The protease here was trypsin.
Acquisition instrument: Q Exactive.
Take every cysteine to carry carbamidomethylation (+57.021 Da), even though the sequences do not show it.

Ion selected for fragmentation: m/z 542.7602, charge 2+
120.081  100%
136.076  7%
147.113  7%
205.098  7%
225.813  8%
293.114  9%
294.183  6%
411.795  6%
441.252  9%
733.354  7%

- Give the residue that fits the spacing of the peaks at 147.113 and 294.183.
  Gap of 147.070 observed, consistent with residue mass 147.068 for phenylalanine (F).

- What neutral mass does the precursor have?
  Neutral mass: 1083.506 Da; formula: (m/z − 1.00728) × 2.

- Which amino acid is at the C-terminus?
  Lysine, symbol K.

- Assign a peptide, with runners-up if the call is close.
  FGFYEFFK [high]

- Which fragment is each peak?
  {"120.081": "immonium F", "136.076": "immonium Y", "147.113": "y_1", "205.098": "b_2", "293.114": "internal YE", "294.183": "y_2", "441.252": "y_3", "733.354": "y_5"}

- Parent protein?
  Phosphorus transporter (LOC101258422, K4BDP2), residues 134 to 141.